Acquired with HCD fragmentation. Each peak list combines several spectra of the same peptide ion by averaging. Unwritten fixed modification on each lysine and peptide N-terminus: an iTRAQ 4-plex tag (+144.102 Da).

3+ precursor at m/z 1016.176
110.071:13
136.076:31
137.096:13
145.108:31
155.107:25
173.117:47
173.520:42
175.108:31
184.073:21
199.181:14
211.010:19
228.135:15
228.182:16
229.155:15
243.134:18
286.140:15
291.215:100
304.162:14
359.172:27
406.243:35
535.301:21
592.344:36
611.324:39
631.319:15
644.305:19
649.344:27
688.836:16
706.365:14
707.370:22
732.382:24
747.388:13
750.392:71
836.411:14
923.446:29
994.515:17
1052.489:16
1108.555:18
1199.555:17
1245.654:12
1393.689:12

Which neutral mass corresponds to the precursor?
Evaluating 3 × (m/z − 1.00728) gives 3045.506 Da.

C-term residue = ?
Lysine, K.

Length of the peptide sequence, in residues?
Its length is 24 residues.

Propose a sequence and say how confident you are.
YVQNTPFNIGDVIIEFESEDSVDK (99%)

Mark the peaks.
291.22 → y1
750.39 → b5
592.34 → y4
406.24 → y2
145.11 → intact tag
136.08 → immonium Y
923.45 → y7
359.17 → internal PFN
649.34 → b4
732.38 → b5-18
707.37 → y5
535.30 → b3
644.31 → internal PFNIGD
1108.56 → b8
243.13 → internal IE
1199.56 → y9
994.52 → b7
1052.49 → y8
286.14 → internal IGD
228.14 → internal VQ
836.41 → y6
1393.69 → b11

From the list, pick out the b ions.
b3, b4, b5, b7, b8 and b11.

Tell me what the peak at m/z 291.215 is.
That peak, m/z 291.215, is y1: the last residue (K), charge 1+.

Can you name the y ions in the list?
y1, y2, y4, y5, y6, y7, y8 and y9.